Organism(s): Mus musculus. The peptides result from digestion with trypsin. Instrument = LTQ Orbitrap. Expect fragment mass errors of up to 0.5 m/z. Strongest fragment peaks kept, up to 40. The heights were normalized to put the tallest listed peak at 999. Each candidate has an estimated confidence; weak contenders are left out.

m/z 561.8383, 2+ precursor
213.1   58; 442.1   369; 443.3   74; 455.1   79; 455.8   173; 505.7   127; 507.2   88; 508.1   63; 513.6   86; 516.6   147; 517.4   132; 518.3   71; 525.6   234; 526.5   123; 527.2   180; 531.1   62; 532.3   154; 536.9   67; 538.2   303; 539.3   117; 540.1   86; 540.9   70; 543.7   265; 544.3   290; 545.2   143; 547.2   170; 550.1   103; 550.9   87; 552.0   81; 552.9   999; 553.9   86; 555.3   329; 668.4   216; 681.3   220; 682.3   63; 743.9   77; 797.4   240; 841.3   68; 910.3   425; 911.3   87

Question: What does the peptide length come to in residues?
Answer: 9 residues.

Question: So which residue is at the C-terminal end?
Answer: Arginine (R).

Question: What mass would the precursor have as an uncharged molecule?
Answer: That works out to 1121.662 Da: (m/z − 1.00728) × 2.

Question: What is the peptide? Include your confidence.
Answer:
1. VLIEILC[Carbamidomethyl]TR[Label:13C(6)]	99%

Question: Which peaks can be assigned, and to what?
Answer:
552.9: precursor-H2O++
910.3: y7
442.1: y3
555.3: y4
538.2: y4-NH3
797.4: y6
681.3: b6
668.4: y5
455.8: y7++
539.3: y4-NH3 isotope
911.3: y7 isotope
455.1: b4
841.3: b7
682.3: b6 isotope
213.1: b2

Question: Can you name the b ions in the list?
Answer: b2, b4, b6 and b7.